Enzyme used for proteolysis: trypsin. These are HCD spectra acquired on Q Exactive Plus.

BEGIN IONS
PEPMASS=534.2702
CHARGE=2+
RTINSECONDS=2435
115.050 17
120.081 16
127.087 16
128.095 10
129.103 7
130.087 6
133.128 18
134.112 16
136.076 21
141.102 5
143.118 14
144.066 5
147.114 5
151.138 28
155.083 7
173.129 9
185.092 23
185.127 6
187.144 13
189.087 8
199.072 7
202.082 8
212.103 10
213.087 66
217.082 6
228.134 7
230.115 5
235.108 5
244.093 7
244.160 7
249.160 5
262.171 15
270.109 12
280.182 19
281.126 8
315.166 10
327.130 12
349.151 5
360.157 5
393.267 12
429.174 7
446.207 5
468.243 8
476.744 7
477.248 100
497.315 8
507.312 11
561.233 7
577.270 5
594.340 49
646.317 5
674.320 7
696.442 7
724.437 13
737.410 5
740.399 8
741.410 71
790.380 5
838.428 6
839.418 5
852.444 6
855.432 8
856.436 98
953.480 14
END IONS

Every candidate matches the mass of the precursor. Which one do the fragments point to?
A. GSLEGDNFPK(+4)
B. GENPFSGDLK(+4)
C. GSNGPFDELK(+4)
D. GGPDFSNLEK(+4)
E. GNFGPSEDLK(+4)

Select D (GGPDFSNLEK(+4)). Matched ions (b and y): 1 for A, 1 for B, 2 for C, 13 for D and 1 for E.

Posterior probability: 99%
Fragment annotation:
b2: 115.05
imm F: 120.08
internal GP-CO: 127.09
y1-H2O: 133.13
y1-NH3: 134.11
y1: 151.14
internal GP: 155.08
internal PD-CO: 185.09
internal SN: 202.08
b3: 212.10
internal PD: 213.09
internal NL: 228.13
internal FS: 235.11
y2-H2O: 262.17
internal GPD: 270.11
y2: 280.18
internal SNL: 315.17
b4: 327.13
internal FSN: 349.15
internal PDF: 360.16
y3: 393.27
y8-H2O 2+: 468.24
y8 2+: 477.25
y4: 507.31
b6: 561.23
y5: 594.34
internal PDFSNL: 674.32
y6: 741.41
y7-H2O: 838.43
y7: 856.44
y8: 953.48